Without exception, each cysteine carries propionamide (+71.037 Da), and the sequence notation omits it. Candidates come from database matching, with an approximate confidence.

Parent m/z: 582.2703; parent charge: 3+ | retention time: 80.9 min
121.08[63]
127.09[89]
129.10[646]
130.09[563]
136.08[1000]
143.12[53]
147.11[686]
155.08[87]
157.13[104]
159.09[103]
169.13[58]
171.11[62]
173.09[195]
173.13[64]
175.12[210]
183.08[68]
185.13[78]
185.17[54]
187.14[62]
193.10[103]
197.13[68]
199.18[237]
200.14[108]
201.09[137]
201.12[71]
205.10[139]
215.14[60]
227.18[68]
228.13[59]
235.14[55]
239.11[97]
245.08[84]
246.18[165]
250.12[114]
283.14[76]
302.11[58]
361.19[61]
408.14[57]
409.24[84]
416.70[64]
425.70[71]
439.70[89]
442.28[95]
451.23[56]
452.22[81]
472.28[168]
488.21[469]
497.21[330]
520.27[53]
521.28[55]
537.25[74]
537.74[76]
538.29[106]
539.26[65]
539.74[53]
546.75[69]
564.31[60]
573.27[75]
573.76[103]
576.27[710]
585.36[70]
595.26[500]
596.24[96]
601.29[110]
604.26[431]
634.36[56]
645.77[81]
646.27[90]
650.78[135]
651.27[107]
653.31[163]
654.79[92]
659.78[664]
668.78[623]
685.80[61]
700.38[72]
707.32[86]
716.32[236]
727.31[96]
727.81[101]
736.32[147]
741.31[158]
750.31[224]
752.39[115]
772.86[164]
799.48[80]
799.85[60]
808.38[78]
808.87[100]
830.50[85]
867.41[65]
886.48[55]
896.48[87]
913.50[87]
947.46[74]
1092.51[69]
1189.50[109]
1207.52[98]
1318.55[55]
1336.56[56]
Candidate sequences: {"EALLGVQEDVDEYVK + a potassium ion in place of a proton (+37.956 Da) (site open)": "90%"}
From protein: Reticulocalbin-2 (RCN2, Q14257)
Ions assigned:
129.10	y1-H2O
130.09	y1-NH3
136.08	immonium Y
143.12	int. LG-CO
147.11	y1
157.13	int. AL-CO
171.11	int. LG
173.09	a2
183.08	b2-H2O
185.13	int. AL
199.18	int. LL-CO
200.14	int. VQ-CO
201.09	b2
227.18	int. LL
228.13	int. VQ
245.08	int. DE
246.18	y2
408.14	int. DEY
409.24	y3
425.70	y7-NH3++
520.27	y4-H2O
538.29	y4
539.26	y14+++
576.27	precursor-H2O+++
650.78	y11-H2O++
651.27	y11-NH3++
653.31	y5
659.78	y11++
707.32	y12-H2O++
716.32	y12++
752.39	y6
772.86	y13++
808.38	y14++
808.87	y14++ M+1
867.41	y7
1092.51	b10
1189.50	b11-H2O
1207.52	b11
1318.55	y11
1336.56	b12

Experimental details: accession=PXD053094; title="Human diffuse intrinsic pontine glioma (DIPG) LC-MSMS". The material is from Homo sapiens. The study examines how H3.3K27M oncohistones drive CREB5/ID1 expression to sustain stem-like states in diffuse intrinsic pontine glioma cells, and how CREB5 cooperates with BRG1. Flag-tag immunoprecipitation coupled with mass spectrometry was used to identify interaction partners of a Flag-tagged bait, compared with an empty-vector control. The sample: material: anti-Flag immunoprecipitate from whole-cell lysate; extract: Flag affinity pull-down, SDS-PAGE gel bands. The digestion used trypsin. Instrument = Q Exactive HF; fragmentation = HCD.